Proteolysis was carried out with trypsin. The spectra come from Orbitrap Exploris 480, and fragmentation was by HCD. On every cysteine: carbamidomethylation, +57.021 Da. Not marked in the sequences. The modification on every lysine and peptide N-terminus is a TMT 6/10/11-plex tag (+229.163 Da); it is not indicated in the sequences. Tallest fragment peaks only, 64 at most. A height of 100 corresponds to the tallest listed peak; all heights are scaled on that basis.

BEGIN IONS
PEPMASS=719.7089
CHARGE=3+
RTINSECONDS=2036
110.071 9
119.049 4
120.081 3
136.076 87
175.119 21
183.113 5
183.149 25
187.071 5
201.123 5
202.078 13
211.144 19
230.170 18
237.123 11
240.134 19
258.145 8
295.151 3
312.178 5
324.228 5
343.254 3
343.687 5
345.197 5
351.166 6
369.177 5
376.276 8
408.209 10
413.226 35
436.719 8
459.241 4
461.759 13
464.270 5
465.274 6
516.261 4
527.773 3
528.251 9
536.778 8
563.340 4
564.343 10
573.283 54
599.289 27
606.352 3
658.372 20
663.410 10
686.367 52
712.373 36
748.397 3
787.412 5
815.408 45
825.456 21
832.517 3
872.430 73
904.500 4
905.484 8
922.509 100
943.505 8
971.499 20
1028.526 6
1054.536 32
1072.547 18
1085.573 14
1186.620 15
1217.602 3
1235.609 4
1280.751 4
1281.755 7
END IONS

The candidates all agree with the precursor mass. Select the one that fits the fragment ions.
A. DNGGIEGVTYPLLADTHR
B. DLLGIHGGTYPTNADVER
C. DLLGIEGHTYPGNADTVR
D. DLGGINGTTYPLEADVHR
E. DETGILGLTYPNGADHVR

A, sequence DNGGIEGVTYPLLADTHR. Count the b and y ions that match: 21 for A, 3 for B, 2 for C, 3 for D and 2 for E.

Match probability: 99%
Matched peaks: 922.509 [y8] | 136.076 [imm Y] | 872.430 [b7] | 573.283 [b4] | 686.367 [b5] | 815.408 [b6] | 712.373 [y6] | 413.226 [y3] | 1054.536 [b9-H2O] | 599.289 [y5] | 183.149 [int(PL-CO)] | 825.456 [y7] | 175.119 [y1] | 971.499 [b8] | 658.372 [a5] | 240.134 [int(GVT-H2O)] | 211.144 [int(PL)] | 230.170 [tag ion] | 1072.547 [b9] | 1186.620 [y10] | 1085.573 [y9] | 461.759 [y8 2+] | 110.071 [imm H] | 528.251 [y4] | 943.505 [a8] | 258.145 [int(GVT)] | 905.484 [y8-NH3] | 324.228 [int(PLL)] | 345.197 [b1] | 787.412 [a6] | 183.113 [int(VT-H2O)] | 201.123 [int(VT)] | 187.071 [int(EG)] | 312.178 [y2] | 516.261 [b3] | 1235.609 [b10] | 459.241 [b2] | 904.500 [y8-H2O] | 295.151 [y2-NH3] | 1217.602 [b10-H2O]